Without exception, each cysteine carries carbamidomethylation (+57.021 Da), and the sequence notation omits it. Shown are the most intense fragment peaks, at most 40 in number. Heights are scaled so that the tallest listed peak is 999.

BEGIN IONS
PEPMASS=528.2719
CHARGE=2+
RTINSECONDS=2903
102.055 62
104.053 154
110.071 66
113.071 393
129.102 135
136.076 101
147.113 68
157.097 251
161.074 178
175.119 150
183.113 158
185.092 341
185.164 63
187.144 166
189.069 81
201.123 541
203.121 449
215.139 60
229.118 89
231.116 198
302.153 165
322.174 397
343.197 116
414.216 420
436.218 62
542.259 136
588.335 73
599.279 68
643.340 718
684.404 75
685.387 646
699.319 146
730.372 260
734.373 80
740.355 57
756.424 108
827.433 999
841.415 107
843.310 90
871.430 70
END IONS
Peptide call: EVPSPELER 0.98
Chemical formula: C45H74N12O17
Calculated monoisotopic mass: 1054.5295 Da
Precursor mass error: -0.2 ppm
Explained intensity: 39%
Bonds covered: 4 of 8
Order not shown by the fragments: E1-V2, P5-E8
Fragment matches:
102.06 a1
157.10 internal PS-CO
175.12 y1
185.09 internal PS
201.12 a2
229.12 b2
322.17 y5++
414.22 y7++
643.34 y5
730.37 y6
734.37 b7-H2O

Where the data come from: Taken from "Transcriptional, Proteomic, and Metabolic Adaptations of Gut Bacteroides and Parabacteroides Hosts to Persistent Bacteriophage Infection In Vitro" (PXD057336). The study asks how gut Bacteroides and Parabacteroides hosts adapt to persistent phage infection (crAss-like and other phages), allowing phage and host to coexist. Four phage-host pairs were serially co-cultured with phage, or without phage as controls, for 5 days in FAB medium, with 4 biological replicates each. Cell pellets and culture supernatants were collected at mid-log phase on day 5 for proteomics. Cleaved with trypsin. For these measurements the instrument was Orbitrap Exploris 480 and fragmentation was done by HCD.